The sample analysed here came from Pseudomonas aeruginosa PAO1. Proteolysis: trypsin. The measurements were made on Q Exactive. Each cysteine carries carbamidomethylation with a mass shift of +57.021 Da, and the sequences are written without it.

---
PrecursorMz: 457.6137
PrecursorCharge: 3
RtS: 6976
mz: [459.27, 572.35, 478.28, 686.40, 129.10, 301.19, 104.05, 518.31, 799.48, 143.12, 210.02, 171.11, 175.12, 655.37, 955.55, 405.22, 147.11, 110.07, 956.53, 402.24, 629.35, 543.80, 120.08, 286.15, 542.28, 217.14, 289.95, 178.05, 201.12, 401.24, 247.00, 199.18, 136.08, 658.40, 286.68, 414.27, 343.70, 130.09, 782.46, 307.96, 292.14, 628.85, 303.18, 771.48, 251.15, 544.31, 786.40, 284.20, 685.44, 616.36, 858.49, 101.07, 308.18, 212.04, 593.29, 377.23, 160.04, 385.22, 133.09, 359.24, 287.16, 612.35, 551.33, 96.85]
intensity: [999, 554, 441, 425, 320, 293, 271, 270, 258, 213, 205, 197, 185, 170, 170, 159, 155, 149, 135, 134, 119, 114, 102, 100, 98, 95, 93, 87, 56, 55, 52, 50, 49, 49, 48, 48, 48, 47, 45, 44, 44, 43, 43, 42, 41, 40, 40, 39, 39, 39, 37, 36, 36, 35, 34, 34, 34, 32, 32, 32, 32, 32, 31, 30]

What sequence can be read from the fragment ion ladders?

The precursor at m/z 457.6137 with charge 3+ has a neutral mass of 1369.819 Da.

y series, read from the C-terminus, starting from water plus a proton (19.018):
y1 175.12: +156.10 = R
y2 303.18: +128.06 = Q
y3 402.24: +99.06 = V
y4 459.27: +57.03 = G
y5 572.35: +113.08 = L/I
y6 685.44: +113.09 = L/I
From the last y ion to the whole peptide (MH+): 685.39 = an unassigned stretch

b series, reading in from the N-terminus, initial value a proton (1.007):
b ion 292.14: +291.13 = possibly Q + Y
b ion 405.22: +113.08 = L/I
b ion 518.31: +113.09 = L/I
b ion 686.40: +168.09 = possibly A + P
b ion 799.48: +113.08 = L/I

Sequence with mass gaps: <291.13>LL<168.09>LLGVQR. L = Leu or Ile.

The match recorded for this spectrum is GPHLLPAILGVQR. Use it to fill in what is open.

GPH weighs 291.133, for the gap of 291.13.
PA weighs 168.090, for the gap of 168.09.
Its calculated mass is 1369.819 Da, and the precursor gives 1369.819.

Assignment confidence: very high, 99%
Fragment ions:
* 101.07 = Q immonium
* 110.07 = H immonium
* 175.12 = y1
* 251.15 = int(HL)
* 286.15 = y2-NH3
* 286.68 = y5^2
* 292.14 = b3
* 303.18 = y2
* 308.18 = b6^2
* 343.70 = b7^2
* 377.23 = a4
* 385.22 = y3-NH3
* 402.24 = y3
* 405.22 = b4
* 459.27 = y4
* 518.31 = b5
* 572.35 = y5
* 658.40 = a7
* 685.44 = y6
* 686.40 = b7
* 799.48 = b8
Probable second peptide in the scan: IGIMPGHIHLPGK [z=3] - y1 147.11, b2 171.11, b3 284.20, y3 301.19, y4 414.27, y5 551.33, y8 858.49, y9 955.55